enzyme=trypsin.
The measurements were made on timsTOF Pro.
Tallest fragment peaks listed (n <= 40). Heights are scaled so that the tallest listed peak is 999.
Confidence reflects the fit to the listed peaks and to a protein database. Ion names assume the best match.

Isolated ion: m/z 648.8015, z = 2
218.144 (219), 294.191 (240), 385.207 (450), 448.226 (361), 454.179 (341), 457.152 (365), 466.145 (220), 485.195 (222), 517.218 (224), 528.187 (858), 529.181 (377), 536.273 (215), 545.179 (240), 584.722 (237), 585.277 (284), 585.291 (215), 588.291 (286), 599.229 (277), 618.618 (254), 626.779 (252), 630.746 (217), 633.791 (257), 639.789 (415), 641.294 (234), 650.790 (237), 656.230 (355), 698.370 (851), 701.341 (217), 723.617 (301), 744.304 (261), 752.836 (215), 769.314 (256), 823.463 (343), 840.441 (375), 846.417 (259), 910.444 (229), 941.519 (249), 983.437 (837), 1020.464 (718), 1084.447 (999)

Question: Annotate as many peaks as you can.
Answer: y(3) 448.23 | y(4) 585.29 | y(5) 698.37 | y(6)^2 385.21 | y(7) 840.44 | b(4) 457.15 | b(5) 528.19 | b(6) 599.23 | precursor-H2O^2 639.79

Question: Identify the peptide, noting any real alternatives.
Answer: [Gln->pyro-Glu]-QDTEAALHC[Carbamidomethyl]LR
Reliability: 99%

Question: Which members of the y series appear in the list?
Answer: y3, y4, y5, y6 and y7.